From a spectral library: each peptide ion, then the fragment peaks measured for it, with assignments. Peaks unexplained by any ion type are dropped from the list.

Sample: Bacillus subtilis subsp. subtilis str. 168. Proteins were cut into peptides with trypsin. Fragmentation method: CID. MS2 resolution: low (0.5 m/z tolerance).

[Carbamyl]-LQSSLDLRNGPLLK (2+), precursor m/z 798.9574
```
470.4 7.00 y4
554.4 6.29 b5-H2O
641.5 15.57 y6
642.4 7.15 y6 iso1
669.5 19.76 b6-H2O
721.1 26.89 y13(2+)
790.4 100.00 p-H2O(2+)
910.7 79.18 y8
911.7 31.52 y8 iso1
956.7 19.76 b8
957.6 7.45 b8 iso1
1025.7 32.03 y9
1026.8 19.17 y9 iso1
1127.7 20.40 b10
1128.8 11.06 b10 iso1
1138.8 15.03 y10
1225.8 16.18 y11
1226.8 5.82 y11 iso1
1312.8 17.64 y12
1313.9 10.90 y12 iso1
1320.8 6.27 b12-NH3
1337.8 20.77 b12
1338.8 17.18 b12 iso1
1433.8 8.34 b13-NH3
1450.9 23.53 b13
1451.9 17.82 b13 iso1
```
Probability correct: 90%

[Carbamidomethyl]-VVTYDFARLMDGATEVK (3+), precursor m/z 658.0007
```
256.2 2.45 b2
604.5 4.08 y6
669.4 2.62 y12(2+)
719.4 2.31 y7
727.2 3.16 y13(2+)
808.4 7.45 y14(2+)
859.1 100.00 y15(2+)
899.4 3.72 y16-H2O(2+)
908.7 7.54 y16(2+)
```
Probability correct: 85%